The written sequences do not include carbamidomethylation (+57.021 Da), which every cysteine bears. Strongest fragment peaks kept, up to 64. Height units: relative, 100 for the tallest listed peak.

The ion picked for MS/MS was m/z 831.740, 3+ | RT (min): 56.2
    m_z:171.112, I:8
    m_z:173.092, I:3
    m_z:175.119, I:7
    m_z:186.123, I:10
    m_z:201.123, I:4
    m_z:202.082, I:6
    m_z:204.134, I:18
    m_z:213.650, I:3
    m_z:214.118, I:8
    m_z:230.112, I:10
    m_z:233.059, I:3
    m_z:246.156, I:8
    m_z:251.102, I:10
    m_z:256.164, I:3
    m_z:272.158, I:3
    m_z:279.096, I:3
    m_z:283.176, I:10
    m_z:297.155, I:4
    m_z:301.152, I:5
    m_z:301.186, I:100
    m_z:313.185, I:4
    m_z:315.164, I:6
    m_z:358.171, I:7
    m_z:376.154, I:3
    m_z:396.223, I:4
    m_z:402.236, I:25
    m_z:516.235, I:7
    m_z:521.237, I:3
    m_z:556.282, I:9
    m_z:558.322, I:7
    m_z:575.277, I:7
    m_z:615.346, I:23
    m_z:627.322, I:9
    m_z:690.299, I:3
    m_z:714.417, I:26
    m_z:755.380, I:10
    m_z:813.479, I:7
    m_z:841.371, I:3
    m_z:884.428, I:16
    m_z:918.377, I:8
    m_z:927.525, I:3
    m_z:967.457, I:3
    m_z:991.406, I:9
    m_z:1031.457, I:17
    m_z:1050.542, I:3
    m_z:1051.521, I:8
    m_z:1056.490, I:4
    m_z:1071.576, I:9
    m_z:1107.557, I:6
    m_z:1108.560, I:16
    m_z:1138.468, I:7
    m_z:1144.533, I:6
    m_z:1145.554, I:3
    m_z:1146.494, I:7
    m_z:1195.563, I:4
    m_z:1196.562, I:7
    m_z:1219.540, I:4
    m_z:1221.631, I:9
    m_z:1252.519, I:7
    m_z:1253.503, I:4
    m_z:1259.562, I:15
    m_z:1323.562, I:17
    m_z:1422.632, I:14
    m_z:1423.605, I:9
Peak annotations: 204.134 [y2], 301.186 [y3], 402.236 [y4], 558.322 [y6], 615.346 [y7], 714.417 [y8], 813.479 [y9], 927.525 [y10], 1071.576 [y12], 171.112 [b2], 272.158 [b3], 556.282 [b5], 627.322 [b6], 755.380 [b7], 884.428 [b8], 1031.457 [b9], 516.235 [b9++], 1144.533 [b10], 1259.562 [b11], 1422.632 [b12], 1145.554 [b22++], 186.123 [y2-H2O], 283.176 [y3-H2O], 967.457 [b9-CH4SO], 1195.563 [b11-CH4SO], 201.123 [int. VT], 202.082 [int. SN], 214.118 [int. NV], 251.102 [int. DY-CO], 256.164 [int. VVG], 279.096 [int. DY], 301.152 [int. SNV], 313.185 [int. NVV], 315.164 [int. GGVT], 358.171 [int. GSNV], 376.154 [int. M[Oxidation]ID]
Potential peptides:
  IGTFHAQEM[Oxidation]IDYGSNVVGGVTPGK, confident
Modifications: oxidation on M9 | Formula: C109H169N29O36S | Explained intensity: 70% | Cleavages seen: 18 of 23 | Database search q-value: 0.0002 | Observed mass: 2492.198 Da | Residues whose order the peaks leave open: I1-G2, F4-H5, G13-S14, G19-V20, G23-K24

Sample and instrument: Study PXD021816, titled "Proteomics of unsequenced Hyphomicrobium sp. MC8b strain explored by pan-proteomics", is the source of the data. The sample was sourced from Hyphomicrobium sp. MC8b. Conditions of this sample: strain: MC8b; material: cells; medium: mineral minimal medium; time: exponential phase; genome: PRJEB40967. The enzyme used for digestion was trypsin. The spectra were recorded on Q Exactive HF.